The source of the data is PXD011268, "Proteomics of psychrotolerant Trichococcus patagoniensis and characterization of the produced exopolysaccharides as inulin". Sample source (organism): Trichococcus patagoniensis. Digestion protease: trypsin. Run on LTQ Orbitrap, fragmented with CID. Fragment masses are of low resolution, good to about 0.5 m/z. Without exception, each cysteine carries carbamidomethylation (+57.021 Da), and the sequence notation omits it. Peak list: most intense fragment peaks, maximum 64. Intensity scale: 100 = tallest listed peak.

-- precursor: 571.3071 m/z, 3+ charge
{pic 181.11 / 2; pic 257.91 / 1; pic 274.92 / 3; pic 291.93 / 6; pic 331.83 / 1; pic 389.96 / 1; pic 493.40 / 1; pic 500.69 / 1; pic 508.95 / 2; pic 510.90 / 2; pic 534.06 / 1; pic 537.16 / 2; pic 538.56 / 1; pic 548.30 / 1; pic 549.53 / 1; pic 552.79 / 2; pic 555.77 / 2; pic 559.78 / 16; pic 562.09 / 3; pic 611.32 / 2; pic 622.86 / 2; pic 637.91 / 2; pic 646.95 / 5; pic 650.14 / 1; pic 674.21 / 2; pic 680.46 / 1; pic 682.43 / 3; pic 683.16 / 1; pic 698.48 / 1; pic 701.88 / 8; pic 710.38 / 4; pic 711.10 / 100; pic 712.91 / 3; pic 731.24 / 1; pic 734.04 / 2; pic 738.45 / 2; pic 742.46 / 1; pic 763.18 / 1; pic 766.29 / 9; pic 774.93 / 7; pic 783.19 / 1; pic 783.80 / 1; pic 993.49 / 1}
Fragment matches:
* 711.10 = y14(2+)
* 766.29 = y15-NH3(2+) or y15-H2O(2+)
* 701.88 = y14-H2O(2+)
* 291.93 = b2
* 646.95 = y12(2+)
* 710.38 = b14-H2O(2+)
* 682.43 = y13(2+)
* 611.32 = y11(2+)
Call: YQGAAMTTVDKSALKK (high, 99%)
Modified residues: none | Molecular formula: C74H126N20O24S | Calculated monoisotopic mass: 1710.8975 Da | Share of listed intensity explained: 65% | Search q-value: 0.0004 | Taxon: Trichococcus patagoniensis | Observed mass: 1710.899 Da | Residues whose order the peaks leave open: Y1-Q2, M6-K16